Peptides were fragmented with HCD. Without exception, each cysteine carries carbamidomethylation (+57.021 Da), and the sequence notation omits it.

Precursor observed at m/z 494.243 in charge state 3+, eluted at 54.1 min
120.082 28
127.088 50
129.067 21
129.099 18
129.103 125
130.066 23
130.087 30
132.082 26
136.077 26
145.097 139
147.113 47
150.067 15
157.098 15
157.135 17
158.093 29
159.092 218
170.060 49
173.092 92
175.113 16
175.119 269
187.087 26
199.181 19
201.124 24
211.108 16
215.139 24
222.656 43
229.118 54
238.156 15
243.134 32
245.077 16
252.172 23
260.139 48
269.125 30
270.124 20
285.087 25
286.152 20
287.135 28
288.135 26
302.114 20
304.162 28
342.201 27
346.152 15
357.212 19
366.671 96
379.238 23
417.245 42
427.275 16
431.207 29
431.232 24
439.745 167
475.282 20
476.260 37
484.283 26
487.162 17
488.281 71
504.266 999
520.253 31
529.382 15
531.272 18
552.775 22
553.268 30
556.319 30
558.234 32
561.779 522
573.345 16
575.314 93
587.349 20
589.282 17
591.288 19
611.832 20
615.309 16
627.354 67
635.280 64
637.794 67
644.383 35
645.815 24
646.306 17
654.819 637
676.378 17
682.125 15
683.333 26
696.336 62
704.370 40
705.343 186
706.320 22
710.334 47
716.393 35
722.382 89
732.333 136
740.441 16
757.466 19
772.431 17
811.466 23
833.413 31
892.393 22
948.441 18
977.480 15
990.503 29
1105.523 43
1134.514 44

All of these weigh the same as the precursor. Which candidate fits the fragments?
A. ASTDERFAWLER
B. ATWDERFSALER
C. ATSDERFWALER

Select B (ATWDERFSALER). Matching the b and y ions to the spectrum gives 5 for A, 13 for B and 8 for C.

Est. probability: 99%
Matched peaks: 120.082 -> Imm-F | 145.097 -> a2 | 158.093 -> y1-NH3 | 159.092 -> Imm-W | 173.092 -> b2 | 175.119 -> y1 | 215.139 -> internal LE-CO | 243.134 -> internal LE | 245.077 -> internal DE | 260.139 -> internal TW-CO | 270.124 -> internal TW-H2O | 286.152 -> y2-H2O | 287.135 -> y2-NH3 | 288.135 -> internal TW | 302.114 -> internal WD | 304.162 -> y2 | 417.245 -> y3 | 431.232 -> y7-NH3 2+ | 439.745 -> y7 2+ | 488.281 -> y4 | 504.266 -> y8 2+ | 520.253 -> internal ERFS | 552.775 -> y9-H2O 2+ | 553.268 -> y9-NH3 2+ | 561.779 -> y9 2+ | 575.314 -> y5 | 589.282 -> b10 2+ | 645.815 -> y10-H2O 2+ | 646.306 -> y10-NH3 2+ | 654.819 -> y10 2+ | 696.336 -> y11-H2O 2+ | 704.370 -> y6-H2O | 705.343 -> y11 2+ | 722.382 -> y6 | 990.503 -> y8-NH3 | 1105.523 -> y9-NH3